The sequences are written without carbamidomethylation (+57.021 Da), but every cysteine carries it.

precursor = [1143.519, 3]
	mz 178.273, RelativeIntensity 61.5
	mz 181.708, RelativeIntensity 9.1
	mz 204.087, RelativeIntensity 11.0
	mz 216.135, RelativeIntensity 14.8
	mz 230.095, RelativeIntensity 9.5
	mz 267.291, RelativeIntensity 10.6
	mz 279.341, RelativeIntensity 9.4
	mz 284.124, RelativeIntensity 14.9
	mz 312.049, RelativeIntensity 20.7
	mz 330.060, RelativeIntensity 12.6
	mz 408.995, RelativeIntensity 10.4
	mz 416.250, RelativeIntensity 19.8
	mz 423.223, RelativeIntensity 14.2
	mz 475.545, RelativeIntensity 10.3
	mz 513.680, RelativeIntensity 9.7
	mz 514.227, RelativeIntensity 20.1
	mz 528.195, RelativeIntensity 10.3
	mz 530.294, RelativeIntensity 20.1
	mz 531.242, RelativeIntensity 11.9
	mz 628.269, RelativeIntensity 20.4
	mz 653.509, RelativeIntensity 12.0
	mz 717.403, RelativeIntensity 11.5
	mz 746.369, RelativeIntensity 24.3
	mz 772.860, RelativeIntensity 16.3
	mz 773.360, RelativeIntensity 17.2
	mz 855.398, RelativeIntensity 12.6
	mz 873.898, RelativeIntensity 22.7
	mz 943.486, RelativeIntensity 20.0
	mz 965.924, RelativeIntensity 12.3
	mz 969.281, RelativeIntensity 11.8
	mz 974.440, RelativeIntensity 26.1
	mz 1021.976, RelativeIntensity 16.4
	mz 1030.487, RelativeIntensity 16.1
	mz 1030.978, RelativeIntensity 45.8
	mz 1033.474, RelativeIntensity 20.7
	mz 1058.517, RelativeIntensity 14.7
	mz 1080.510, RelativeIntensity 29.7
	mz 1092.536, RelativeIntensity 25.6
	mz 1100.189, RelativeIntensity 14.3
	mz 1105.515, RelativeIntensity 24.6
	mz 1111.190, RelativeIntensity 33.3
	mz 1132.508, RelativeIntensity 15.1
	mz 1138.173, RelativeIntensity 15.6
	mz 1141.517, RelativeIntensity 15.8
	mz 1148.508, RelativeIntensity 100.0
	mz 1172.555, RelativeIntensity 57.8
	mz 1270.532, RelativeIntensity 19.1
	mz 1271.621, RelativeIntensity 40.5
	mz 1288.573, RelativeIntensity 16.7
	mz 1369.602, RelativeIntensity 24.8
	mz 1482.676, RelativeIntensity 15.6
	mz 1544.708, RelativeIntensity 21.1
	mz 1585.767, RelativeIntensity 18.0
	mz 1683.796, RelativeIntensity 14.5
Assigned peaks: y4 at 514.227, y5 at 628.269, y7 at 855.398, y11 at 1270.532, y12 at 1369.602, y13 at 1482.676, b5 at 531.242, b7 at 746.369, b10 at 1033.474, b11 at 1148.508, b15 at 1544.708, b15^2 at 772.860, y2-98 at 216.135, y4-98 at 416.250, y5-98 at 530.294, y9-98 at 943.486, y10-98 at 1058.517, y11-98 at 1172.555, y12-98 at 1271.621, y21-17^2 at 1132.508, int ADP at 284.124, b15^2 iso1 at 773.360
Candidate sequences:
  KADSESKSEADPEGLSNSNIVNDADNINSIS[Phospho]K: 90%
  KADSESKSEADPEGLSNSNIVNDADNINS[Phospho]ISK: 10%
Explained intensity: 48%

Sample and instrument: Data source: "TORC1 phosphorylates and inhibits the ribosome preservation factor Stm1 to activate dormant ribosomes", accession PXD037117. Organisms in this study: Saccharomyces cerevisiae and Homo sapiens. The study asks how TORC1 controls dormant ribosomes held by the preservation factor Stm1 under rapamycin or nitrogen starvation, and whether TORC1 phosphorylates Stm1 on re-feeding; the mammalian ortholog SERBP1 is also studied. Experimental condition: extract: phosphopeptides (Fe(III)-IMAC enrichment). The data come from Orbitrap Fusion Lumos.